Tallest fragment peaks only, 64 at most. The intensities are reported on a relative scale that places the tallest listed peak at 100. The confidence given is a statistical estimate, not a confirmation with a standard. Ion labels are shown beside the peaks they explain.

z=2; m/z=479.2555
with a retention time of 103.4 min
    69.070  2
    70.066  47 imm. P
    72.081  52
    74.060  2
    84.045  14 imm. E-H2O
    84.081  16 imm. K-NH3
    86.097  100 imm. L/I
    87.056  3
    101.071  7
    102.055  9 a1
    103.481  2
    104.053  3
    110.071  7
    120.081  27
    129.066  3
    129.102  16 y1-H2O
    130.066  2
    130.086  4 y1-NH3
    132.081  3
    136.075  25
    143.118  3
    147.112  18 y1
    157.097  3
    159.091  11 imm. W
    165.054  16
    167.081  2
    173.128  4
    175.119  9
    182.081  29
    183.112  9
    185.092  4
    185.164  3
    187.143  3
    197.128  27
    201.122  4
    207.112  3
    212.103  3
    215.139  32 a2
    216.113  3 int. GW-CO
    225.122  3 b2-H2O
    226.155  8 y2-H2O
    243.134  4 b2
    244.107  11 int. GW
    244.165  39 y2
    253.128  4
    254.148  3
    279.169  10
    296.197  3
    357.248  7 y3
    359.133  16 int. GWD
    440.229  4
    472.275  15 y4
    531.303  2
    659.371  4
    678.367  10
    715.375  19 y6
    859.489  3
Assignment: EIGWDLPK
Reliability: 99%
Competing matches: nothing close
PTMs: none
Molecular formula: C45H68N10O13
Calculated monoisotopic mass: 956.4967 Da
Backbone bonds with an ion: 5 of 7
Neutral mass: 956.496 Da

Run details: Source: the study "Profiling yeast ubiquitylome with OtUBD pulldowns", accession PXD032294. Taxonomy: Saccharomyces cerevisiae. Experimental condition: material: whole cell lysate, affinity pulldown eluate; medium: YPD; time: mid-exponential phase. Digestion protease: trypsin. Instrument used: Q Exactive.